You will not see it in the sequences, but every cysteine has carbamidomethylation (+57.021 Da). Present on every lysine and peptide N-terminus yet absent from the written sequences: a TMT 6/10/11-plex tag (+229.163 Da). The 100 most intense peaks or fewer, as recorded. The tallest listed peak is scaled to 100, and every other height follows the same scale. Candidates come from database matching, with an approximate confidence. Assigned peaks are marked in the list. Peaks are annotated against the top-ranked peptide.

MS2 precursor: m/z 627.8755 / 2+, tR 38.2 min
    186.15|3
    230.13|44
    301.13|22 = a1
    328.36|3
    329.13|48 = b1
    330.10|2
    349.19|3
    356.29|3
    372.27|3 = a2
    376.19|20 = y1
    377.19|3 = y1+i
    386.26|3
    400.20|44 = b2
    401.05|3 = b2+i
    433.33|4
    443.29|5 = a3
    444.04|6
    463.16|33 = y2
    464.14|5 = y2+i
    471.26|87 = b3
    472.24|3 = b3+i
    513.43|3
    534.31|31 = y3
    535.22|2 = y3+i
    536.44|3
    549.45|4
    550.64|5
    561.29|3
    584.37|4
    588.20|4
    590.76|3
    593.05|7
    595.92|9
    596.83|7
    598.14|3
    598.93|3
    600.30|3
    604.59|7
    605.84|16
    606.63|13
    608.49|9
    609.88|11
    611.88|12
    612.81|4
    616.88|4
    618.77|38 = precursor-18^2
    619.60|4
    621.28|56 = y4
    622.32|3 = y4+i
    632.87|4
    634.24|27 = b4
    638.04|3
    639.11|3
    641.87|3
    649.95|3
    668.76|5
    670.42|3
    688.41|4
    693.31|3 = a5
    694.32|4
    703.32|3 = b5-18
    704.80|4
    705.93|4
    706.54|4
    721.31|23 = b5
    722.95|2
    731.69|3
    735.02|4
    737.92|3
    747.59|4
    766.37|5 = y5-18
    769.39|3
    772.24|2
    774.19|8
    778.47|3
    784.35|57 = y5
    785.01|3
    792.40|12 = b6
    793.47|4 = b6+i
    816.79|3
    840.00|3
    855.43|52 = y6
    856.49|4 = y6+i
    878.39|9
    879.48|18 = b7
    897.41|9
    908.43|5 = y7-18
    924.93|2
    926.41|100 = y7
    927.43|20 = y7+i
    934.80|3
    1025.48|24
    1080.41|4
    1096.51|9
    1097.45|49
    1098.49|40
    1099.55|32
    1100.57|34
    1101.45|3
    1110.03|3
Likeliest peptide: VAAYSASK (secure)
Modifications: only the fixed ones | Formula: C51[13C]8H97N11[15N]2O16 | Calculated monoisotopic mass: 1253.7385 Da | Precursor mass error: -1.7 ppm | Intensity explained: 59% | Bond coverage: 7 of 7 | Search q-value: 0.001 | Source protein: 11-beta-hydroxysteroid dehydrogenase 1 (HSD11B1, P28845) | Neutral mass: 1253.736 Da

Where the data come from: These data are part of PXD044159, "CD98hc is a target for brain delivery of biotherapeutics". The sample derives from Homo sapiens. Digestion was done with trypsin. The instrument was Orbitrap Fusion, and the fragmentation method was CID. The fragment scans are low resolution (about ±0.5 m/z).